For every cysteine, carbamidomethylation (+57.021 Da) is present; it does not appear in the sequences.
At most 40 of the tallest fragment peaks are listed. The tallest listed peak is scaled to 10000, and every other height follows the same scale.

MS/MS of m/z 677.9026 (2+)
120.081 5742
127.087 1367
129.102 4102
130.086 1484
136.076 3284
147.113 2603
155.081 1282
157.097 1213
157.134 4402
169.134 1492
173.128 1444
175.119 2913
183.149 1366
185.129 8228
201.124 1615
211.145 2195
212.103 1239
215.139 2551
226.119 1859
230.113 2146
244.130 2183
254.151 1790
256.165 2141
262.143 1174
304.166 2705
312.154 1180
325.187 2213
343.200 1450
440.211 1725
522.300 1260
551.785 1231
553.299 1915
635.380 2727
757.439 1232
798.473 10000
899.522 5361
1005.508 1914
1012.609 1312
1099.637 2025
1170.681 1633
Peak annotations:
* 798.473 = y7
* 185.129 = b2
* 899.522 = y8
* 157.134 = a2
* 129.102 = y1-H2O
* 147.113 = y1
* 215.139 = int. LT
* 325.187 = b4-H2O
* 230.113 = int. AAS
* 256.165 = b3
* 1099.637 = y10
* 553.299 = int. PVDQL
* 440.211 = int. PVDQ
* 1170.681 = y11
* 201.124 = int. SL
* 130.086 = y1-NH3
* 343.200 = b4
* 173.128 = int. SL-CO
* 1012.609 = y9
* 212.103 = int. AAS-H2O
* 312.154 = int. PVD
Candidate sequences:
  LAASLTPVDQLVK	0.99
Mods: none | Calculated monoisotopic mass: 1353.7868 Da | Precursor mass error: +2.9 ppm | Explained intensity: 61% | Bonds covered: 6 of 12 | Protein: Signal recognition particle subunit SRP72 (srp72, A0ABP0AYP4) | Observed mass: 1353.791 Da | Stretches of unproven order: L1-A2, P7-V12

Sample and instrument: Material from Sporothrix sp. was analysed. The proteins had been digested by trypsin. Setup: Orbitrap Exploris 480, HCD.